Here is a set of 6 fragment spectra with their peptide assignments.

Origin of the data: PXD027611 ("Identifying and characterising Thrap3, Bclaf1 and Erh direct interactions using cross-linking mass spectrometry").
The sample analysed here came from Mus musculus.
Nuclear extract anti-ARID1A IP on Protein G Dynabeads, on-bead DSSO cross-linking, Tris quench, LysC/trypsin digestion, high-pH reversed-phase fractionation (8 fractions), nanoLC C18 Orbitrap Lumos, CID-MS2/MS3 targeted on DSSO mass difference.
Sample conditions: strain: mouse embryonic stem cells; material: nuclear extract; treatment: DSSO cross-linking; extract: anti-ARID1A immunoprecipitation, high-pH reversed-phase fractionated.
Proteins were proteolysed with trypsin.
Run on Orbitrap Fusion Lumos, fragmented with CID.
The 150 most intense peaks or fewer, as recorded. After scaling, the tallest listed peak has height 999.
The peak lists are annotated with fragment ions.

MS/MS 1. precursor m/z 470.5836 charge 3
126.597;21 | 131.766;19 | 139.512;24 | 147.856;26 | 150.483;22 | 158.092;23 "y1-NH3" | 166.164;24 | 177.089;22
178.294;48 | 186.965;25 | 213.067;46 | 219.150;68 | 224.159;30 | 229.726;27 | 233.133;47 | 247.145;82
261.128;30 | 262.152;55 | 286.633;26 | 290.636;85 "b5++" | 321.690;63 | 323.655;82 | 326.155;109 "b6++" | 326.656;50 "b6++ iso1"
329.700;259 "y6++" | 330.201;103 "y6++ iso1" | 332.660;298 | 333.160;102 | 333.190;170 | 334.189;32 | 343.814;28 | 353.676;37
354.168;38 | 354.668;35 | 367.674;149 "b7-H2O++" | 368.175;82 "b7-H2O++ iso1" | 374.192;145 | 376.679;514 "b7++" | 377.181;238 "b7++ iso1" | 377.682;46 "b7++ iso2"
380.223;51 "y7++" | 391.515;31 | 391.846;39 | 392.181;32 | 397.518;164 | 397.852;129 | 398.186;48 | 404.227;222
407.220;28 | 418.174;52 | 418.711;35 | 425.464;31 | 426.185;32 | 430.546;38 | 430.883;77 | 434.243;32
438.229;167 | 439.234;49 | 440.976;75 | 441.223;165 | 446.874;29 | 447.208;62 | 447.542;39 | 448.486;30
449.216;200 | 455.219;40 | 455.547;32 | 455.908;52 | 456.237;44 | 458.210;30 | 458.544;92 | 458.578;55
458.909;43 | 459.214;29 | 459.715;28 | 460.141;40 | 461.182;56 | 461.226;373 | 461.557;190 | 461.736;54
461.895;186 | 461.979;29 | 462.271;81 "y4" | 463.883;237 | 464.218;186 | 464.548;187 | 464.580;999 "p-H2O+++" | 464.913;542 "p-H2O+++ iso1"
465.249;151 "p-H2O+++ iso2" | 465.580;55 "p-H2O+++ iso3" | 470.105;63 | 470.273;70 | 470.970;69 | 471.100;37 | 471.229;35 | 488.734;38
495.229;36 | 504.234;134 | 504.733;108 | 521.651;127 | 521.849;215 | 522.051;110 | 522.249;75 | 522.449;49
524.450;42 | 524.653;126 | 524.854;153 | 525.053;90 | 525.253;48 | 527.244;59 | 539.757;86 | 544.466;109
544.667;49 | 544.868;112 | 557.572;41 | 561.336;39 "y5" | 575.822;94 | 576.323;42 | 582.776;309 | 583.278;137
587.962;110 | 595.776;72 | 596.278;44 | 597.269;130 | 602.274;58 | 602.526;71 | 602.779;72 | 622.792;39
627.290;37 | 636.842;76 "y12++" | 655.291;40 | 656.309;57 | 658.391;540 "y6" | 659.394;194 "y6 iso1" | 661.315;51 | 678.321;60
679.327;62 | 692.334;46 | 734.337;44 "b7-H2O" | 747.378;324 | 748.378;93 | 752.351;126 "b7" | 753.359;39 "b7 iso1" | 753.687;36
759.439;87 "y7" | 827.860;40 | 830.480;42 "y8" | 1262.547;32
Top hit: HFTGHATPVSSLR (prob. 0.99)

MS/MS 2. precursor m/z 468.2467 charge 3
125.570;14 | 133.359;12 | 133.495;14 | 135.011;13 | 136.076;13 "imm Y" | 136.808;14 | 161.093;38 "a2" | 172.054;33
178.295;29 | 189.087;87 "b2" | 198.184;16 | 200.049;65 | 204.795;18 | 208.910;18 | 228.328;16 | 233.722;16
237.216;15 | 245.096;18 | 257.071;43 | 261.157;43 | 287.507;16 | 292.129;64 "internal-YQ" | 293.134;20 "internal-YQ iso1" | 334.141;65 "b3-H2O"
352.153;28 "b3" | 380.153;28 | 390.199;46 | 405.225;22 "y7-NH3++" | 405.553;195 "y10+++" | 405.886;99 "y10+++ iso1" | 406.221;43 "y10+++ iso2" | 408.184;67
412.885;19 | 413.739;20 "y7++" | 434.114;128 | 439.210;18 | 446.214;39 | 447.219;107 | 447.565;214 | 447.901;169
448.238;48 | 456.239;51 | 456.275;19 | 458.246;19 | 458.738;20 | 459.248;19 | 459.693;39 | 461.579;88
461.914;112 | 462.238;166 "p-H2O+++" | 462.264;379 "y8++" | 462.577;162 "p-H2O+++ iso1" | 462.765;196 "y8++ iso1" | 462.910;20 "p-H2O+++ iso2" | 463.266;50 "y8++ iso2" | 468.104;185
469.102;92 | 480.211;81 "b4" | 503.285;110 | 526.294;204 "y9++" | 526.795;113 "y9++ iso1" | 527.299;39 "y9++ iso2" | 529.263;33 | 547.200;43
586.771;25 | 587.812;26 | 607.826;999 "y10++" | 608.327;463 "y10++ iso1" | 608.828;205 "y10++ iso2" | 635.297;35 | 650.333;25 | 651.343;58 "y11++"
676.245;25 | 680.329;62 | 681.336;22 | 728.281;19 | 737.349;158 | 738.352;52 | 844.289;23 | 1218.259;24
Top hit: TSYQPGNLRPNR (prob. 0.90)

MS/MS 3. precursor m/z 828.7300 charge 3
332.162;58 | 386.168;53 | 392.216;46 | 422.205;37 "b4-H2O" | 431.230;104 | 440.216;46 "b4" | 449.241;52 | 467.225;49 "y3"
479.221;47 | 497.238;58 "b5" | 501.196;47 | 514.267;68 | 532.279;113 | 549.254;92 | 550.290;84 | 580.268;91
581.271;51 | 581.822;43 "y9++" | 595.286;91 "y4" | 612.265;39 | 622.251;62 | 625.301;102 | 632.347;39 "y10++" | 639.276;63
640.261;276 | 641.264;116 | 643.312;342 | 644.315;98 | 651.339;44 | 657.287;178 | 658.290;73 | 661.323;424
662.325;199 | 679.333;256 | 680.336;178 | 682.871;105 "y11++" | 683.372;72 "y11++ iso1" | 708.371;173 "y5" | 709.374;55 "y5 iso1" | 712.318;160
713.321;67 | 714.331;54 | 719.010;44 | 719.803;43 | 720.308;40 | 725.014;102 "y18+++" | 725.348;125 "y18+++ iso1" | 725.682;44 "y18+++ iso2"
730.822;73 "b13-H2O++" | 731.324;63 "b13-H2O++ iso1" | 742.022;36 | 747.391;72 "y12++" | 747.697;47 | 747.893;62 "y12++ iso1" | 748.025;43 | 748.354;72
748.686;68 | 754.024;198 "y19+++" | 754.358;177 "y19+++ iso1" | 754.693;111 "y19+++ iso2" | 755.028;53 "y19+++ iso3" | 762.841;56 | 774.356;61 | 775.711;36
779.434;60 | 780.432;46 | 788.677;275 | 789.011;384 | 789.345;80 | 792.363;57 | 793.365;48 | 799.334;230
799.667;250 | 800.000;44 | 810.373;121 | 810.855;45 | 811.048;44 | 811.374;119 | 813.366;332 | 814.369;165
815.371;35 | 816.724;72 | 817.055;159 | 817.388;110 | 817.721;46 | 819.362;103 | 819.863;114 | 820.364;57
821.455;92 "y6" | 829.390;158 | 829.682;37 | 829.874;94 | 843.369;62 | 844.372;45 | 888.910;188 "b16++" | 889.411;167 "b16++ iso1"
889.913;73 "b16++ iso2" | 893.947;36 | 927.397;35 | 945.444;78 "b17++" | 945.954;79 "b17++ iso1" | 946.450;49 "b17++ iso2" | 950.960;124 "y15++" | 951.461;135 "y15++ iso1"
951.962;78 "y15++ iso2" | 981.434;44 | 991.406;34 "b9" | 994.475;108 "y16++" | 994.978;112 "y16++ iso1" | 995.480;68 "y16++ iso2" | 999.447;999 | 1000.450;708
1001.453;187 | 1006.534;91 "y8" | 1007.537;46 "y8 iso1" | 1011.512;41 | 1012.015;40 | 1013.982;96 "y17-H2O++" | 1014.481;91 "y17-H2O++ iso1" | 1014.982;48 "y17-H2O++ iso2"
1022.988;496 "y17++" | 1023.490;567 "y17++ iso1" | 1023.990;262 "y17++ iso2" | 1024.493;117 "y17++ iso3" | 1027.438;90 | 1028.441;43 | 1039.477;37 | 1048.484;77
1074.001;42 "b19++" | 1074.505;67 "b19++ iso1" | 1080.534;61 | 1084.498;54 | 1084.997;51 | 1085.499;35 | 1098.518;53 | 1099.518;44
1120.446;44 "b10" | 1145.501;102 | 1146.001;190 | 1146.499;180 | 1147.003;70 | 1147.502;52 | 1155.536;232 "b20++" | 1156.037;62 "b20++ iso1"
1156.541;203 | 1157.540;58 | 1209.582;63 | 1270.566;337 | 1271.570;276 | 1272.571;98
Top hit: [Gln->pyro-Glu]-QLSQGSDEYETTRGQILQEYR (prob. 0.99)

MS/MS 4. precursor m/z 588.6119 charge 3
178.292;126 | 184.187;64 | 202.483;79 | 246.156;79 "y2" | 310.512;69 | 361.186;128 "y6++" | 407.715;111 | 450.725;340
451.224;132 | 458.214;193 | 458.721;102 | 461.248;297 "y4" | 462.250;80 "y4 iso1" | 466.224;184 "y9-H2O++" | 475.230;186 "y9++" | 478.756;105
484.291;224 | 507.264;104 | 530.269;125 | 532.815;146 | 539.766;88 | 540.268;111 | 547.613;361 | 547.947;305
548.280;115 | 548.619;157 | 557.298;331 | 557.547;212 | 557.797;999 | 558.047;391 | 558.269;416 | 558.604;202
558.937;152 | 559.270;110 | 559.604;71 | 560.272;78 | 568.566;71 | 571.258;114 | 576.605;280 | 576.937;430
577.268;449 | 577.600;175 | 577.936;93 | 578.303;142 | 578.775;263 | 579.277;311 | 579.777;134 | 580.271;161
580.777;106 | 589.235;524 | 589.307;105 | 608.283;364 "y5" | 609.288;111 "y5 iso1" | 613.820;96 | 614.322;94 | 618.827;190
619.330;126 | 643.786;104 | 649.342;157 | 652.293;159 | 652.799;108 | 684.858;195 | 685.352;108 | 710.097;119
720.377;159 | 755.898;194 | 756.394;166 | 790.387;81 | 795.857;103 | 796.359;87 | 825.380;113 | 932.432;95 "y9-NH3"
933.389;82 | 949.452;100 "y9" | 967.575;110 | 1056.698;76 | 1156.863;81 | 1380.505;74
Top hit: QFYFTQGGNLM[Oxidation]SQAR (prob. 0.90)

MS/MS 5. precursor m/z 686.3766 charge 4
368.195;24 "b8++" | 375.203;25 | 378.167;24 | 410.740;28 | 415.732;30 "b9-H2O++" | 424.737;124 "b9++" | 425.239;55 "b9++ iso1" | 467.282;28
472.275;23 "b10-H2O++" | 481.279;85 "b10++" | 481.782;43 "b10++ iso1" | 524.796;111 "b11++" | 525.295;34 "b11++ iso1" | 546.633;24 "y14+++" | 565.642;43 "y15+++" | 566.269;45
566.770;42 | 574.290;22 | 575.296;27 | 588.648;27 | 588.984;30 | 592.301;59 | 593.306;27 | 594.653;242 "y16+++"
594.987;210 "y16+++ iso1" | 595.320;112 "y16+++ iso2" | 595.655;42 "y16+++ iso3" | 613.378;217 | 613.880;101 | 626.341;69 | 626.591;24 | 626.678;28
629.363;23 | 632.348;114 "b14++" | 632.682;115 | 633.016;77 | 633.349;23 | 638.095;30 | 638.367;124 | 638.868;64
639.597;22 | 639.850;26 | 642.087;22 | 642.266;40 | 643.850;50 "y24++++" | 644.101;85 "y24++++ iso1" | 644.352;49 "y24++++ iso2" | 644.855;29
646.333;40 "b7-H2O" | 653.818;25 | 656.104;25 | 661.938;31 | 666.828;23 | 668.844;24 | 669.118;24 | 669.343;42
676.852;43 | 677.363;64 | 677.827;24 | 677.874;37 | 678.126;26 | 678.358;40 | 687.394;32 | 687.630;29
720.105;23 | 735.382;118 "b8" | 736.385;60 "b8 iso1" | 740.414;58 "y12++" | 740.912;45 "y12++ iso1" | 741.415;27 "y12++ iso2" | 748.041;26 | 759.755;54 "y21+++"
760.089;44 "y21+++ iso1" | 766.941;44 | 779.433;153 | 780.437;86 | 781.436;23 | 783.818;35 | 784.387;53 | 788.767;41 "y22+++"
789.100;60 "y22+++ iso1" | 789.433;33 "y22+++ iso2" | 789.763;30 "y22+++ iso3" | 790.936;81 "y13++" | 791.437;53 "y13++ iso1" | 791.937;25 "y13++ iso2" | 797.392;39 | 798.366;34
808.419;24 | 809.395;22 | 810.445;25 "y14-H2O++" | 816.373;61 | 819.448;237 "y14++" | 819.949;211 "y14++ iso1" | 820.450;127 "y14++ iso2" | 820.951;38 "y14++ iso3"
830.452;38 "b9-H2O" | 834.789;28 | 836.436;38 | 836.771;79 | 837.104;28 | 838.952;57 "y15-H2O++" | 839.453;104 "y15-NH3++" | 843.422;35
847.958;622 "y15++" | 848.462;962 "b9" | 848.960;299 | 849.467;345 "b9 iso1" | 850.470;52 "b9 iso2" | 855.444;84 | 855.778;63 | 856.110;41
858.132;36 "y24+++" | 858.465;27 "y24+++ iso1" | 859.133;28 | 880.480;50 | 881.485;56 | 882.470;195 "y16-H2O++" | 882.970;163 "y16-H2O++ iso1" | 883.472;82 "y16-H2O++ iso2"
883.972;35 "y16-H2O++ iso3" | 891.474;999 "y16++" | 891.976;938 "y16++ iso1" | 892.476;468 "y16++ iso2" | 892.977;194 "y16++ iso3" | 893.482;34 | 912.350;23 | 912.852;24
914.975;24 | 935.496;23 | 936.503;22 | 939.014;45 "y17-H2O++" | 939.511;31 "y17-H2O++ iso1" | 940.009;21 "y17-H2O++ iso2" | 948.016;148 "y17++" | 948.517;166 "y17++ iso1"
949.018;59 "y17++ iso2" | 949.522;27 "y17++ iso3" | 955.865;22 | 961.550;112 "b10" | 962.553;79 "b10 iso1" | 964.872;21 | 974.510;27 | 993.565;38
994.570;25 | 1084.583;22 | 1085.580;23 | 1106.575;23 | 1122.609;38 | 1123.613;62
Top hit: AVAHSPTALISGGTDTHLVIRPLMER (prob. 0.90)

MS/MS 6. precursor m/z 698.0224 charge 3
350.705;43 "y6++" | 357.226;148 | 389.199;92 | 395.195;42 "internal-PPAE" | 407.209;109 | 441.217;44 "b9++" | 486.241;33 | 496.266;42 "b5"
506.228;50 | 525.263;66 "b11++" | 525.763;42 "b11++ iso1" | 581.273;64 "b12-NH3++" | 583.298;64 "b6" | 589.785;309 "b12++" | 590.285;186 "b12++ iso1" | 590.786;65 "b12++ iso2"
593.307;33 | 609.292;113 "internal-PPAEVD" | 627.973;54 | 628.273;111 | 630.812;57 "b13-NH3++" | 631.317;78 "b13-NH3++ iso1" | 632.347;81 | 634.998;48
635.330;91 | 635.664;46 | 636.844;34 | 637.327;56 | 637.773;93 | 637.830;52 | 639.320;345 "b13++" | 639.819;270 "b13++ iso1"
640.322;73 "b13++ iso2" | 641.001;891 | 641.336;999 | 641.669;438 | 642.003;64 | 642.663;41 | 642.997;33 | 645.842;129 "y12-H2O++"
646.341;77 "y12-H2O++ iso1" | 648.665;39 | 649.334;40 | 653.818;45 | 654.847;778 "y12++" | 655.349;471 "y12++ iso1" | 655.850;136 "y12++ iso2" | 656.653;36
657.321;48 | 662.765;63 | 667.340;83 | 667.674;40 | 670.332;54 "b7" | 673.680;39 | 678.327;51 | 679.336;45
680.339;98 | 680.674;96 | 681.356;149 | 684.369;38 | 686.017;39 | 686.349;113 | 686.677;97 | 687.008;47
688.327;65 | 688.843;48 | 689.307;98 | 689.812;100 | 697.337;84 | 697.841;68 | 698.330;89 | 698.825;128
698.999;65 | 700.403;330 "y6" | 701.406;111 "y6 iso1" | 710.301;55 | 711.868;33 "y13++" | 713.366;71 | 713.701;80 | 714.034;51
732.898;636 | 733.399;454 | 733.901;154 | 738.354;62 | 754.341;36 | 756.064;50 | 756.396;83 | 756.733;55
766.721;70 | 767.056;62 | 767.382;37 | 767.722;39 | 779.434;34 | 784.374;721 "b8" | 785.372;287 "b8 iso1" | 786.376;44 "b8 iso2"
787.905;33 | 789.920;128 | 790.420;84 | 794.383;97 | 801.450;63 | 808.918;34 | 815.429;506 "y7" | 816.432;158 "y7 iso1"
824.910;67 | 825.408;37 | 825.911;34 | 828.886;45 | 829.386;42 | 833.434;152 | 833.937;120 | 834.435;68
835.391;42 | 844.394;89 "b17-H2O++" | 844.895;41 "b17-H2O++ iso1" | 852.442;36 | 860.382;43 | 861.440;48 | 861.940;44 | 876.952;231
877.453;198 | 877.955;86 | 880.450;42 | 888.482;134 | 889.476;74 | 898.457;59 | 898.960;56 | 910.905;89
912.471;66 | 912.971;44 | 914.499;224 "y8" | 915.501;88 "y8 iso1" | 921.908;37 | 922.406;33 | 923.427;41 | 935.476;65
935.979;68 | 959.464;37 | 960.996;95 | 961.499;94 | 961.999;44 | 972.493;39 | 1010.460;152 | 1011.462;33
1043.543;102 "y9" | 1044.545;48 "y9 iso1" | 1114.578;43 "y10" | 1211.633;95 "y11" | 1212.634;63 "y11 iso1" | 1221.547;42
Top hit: RGNPASSNPPAEVDPDTVLR (prob. 0.99)